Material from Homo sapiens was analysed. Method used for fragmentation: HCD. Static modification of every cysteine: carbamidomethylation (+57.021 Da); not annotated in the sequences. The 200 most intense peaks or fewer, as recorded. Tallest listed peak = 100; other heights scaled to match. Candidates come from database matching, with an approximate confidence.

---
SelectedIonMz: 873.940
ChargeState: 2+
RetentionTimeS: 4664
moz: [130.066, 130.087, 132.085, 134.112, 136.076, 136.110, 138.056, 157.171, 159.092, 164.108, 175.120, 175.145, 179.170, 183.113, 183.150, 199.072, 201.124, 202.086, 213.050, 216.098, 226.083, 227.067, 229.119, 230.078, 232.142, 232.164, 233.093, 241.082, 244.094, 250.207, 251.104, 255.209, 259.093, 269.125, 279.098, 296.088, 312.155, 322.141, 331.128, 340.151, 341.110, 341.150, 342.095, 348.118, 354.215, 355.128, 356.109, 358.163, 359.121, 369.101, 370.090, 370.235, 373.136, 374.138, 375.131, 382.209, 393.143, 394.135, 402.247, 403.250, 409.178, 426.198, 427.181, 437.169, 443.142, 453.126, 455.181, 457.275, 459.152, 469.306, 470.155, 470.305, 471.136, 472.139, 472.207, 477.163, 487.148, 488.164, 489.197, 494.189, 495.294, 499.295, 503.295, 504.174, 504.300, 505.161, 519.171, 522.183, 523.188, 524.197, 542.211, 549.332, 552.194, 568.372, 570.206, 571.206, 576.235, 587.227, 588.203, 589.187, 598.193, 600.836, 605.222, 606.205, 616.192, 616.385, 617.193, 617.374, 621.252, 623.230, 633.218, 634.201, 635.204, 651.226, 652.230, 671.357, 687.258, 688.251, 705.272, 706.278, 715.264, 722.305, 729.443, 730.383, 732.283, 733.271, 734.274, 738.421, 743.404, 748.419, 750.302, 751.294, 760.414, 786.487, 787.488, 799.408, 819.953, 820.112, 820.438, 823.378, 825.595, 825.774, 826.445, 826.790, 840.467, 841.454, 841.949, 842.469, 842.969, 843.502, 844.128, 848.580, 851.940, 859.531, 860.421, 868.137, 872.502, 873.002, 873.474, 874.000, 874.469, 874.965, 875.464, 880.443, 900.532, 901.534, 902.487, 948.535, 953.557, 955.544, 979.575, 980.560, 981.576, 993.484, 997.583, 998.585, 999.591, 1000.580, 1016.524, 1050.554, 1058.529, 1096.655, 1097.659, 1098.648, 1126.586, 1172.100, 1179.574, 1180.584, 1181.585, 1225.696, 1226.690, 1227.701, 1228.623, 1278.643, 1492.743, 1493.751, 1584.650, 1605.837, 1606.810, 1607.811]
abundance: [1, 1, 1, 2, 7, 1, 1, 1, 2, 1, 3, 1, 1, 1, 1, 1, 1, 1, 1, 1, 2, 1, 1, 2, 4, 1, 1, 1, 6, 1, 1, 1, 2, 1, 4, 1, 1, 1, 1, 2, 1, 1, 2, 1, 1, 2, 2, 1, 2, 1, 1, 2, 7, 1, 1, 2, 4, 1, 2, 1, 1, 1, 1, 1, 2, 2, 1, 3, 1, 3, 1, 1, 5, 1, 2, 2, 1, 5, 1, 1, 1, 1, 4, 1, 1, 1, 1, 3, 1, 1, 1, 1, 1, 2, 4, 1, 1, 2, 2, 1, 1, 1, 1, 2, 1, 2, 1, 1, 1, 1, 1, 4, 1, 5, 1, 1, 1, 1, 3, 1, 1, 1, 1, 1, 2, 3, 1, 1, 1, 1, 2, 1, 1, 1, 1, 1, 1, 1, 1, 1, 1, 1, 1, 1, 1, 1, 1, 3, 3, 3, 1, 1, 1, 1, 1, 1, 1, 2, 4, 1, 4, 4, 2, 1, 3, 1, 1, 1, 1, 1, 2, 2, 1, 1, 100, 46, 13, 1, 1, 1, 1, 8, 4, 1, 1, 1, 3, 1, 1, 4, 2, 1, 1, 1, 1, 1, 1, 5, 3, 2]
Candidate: YDNEEVPGGGIITGIGR
Probability correct: 0.99
Lower-ranked matches: nothing close
PTMs: none
Monoisotopic mass: 1745.8584 Da
Explained intensity: 66%
Source protein: Methylcrotonoyl-CoA carboxylase beta chain, mitochondrial (MCCC2, Q9HCC0)
Residues: 109-125
Precursor neutral mass: 1745.865 Da
Peak assignments: Imm-Y = 136.076 | y(1) = 175.120 | int. EV-28 = 201.124 | int. NE-28 = 216.098 | int. NE-18 = 226.083 | int. EV = 229.119 | int. DN = 230.078 | y(2) = 232.142 | int. EE-18 = 241.082 | int. NE = 244.094 | a(2) = 251.104 | int. EE = 259.093 | int. PGGG = 269.125 | b(2) = 279.098 | int. EEV-18 = 340.151 | int. DNE-18 = 341.110 | int. NEE-18 = 355.128 | int. EEV = 358.163 | int. DNE = 359.121 | int. NEE = 373.136 | int. NEE iso1 = 374.138 | b(3)-18 = 375.131 | int. PGGGI = 382.209 | b(3) = 393.143 | y(4) = 402.247 | y(4) iso1 = 403.250 | int. NEEV = 472.207 | int. DNEE = 488.164 | a(4) = 494.189 | int. PGGGII = 495.294 | y(11)^2 = 499.295 | y(5) = 503.295 | b(4)-18 = 504.174 | y(5) iso1 = 504.300 | b(4)-17 = 505.161 | b(4) = 522.183 | b(4) iso1 = 523.188 | b(4) iso2 = 524.197 | y(6) = 616.385 | a(5) = 623.230 | b(5)-18 = 633.218 | b(5)-17 = 634.201 | b(5)-17 iso1 = 635.204 | b(5) = 651.226 | b(5) iso1 = 652.230 | a(6) = 722.305 | b(6)-18 = 732.283 | b(6)-17 = 733.271 | b(6)-17 iso1 = 734.274 | b(6) = 750.302 | y(8) = 786.487 | y(8) iso1 = 787.488 | y(9) = 843.502 | y(10) = 900.532 | y(10) iso1 = 901.534 | y(11)-18 = 979.575 | y(11)-17 = 980.560 | y(11) = 997.583 | y(11) iso1 = 998.585 | y(11) iso2 = 999.591 | y(12) = 1096.655 | y(12) iso1 = 1097.659 | y(13) = 1225.696 | y(13) iso1 = 1226.690 | y(13) iso2 = 1227.701